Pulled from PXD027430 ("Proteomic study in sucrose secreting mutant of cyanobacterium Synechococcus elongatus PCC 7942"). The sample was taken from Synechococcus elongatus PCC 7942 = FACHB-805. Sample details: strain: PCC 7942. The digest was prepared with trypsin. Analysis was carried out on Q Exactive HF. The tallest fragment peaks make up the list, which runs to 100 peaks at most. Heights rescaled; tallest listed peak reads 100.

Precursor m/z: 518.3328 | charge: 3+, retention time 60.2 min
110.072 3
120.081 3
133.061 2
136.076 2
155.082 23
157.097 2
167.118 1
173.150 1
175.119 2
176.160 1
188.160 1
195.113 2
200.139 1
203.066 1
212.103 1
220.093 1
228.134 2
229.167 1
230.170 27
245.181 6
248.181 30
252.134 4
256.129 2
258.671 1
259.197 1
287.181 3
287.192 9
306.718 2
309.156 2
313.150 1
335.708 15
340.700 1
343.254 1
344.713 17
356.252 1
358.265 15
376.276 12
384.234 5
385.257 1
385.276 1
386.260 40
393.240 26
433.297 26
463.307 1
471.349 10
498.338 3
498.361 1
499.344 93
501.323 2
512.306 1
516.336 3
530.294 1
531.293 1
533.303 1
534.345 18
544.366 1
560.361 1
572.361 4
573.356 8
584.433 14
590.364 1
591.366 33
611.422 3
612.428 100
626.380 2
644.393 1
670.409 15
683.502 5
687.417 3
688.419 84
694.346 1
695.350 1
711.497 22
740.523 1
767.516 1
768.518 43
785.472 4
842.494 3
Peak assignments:
m/z 612.428: b4
m/z 499.344: b3
m/z 688.419: y5
m/z 768.518: b6
m/z 386.260: b2
m/z 591.366: y4
m/z 230.170: tag ion
m/z 433.297: y2
m/z 393.240: y6²⁺
m/z 155.082: int. GP
m/z 711.497: b5
m/z 534.345: y3
m/z 344.713: y5²⁺
m/z 358.265: a2
m/z 670.409: y5-H2O
m/z 335.708: y5-H2O²⁺
m/z 584.433: a4
m/z 376.276: y1
m/z 471.349: a3
m/z 287.192: b1
m/z 573.356: y4-H2O
m/z 683.502: a5
m/z 384.234: y6-H2O²⁺
m/z 785.472: y6
m/z 252.134: int. GPP
m/z 842.494: y7
m/z 516.336: y3-H2O
m/z 287.181: y4-H2O²⁺
m/z 195.113: int. PP
m/z 157.097: int. VG
m/z 256.129: int. PGT
m/z 309.156: int. GPPG
m/z 259.197: a1
m/z 167.118: int. PP-CO
m/z 740.523: a6
m/z 258.671: y3-H2O²⁺
m/z 313.150: int. PGTG
Peptide call: [TMT6plex]-GVLLVGPPGTGK[TMT6plex]
Est. probability: 99%
Modified residues: a TMT 6/10/11-plex tag on the N-terminus and a TMT 6/10/11-plex tag on K12
Calculated mass: 1551.9754 Da
Precursor mass error: +0.7 ppm
Matched intensity: 87%
Bond coverage: 11 of 11
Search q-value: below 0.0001
Observed mass: 1551.977 Da
Stretches of unproven order: none